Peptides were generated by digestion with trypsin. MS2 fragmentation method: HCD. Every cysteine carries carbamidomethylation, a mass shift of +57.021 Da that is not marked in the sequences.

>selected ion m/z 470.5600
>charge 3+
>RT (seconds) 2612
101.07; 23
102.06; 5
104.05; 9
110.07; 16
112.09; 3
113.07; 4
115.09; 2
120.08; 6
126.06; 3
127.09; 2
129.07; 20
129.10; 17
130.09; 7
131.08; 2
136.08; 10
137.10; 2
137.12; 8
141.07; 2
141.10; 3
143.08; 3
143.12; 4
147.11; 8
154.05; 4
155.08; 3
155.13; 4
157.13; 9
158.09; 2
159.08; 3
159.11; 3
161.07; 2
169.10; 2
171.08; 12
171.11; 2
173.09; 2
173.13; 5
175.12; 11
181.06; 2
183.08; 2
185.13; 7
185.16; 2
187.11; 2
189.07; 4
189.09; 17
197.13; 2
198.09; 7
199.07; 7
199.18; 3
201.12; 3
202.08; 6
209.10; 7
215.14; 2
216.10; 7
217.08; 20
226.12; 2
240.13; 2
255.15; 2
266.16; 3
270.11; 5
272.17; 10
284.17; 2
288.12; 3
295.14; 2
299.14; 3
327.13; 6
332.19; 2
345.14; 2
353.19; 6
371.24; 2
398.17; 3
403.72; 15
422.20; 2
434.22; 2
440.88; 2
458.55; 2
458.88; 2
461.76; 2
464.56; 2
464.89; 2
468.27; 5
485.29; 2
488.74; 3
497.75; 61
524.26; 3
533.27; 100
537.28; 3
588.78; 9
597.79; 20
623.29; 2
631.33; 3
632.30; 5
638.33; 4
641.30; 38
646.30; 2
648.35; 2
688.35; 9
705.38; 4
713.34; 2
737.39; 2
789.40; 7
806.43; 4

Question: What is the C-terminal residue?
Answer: R = arginine.

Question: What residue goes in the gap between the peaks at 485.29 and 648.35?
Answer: For a gap of 163.06, the match is tyrosine (Y), with residue mass 163.06.

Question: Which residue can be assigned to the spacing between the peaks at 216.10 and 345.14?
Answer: The gap equals 129.04 and corresponds to glutamine (Q) with deamidation, which has a residue mass of 129.04.

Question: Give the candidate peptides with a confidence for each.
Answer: GASQ[+0.9840]AGMTGYGRPR
ID confidence: high

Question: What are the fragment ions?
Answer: y1 175.12, y2 272.17, y4 485.29, y5 648.35, y6 705.38, y6(2+) 353.19, y7 806.43, y7(2+) 403.72, y9(2+) 497.75, y10(2+) 533.27, y11(2+) 597.79, y12(2+) 641.30, b2 129.07, b3 216.10, b4 345.14, y1-NH3 158.09, y2-NH3 255.15, y4-NH3 468.27, y5-NH3 631.33, y6-NH3 688.35, y7-NH3 789.40, y9-H2O(2+) 488.74, y10-H2O(2+) 524.26, y11-H2O(2+) 588.78, y12-H2O(2+) 632.30, b3-H2O 198.09, b4-H2O 327.13, b5-H2O 398.17, a2 101.07, precursor-H2O(3+) 464.56, int AS-CO 131.08, int AS-H2O 141.07, int AS 159.08, int GM-CO 161.07, int GM 189.07, int SQ[+0.9840]-CO 189.09, int SQ[+0.9840]-H2O 199.07, int SQ[+0.9840] 217.08, int ASQ[+0.9840]-H2O 270.11, int ASQ[+0.9840] 288.12, immonium M 104.05, immonium R-NH3 112.09, immonium Y 136.08, precursor-H2O(3+) isotope 464.89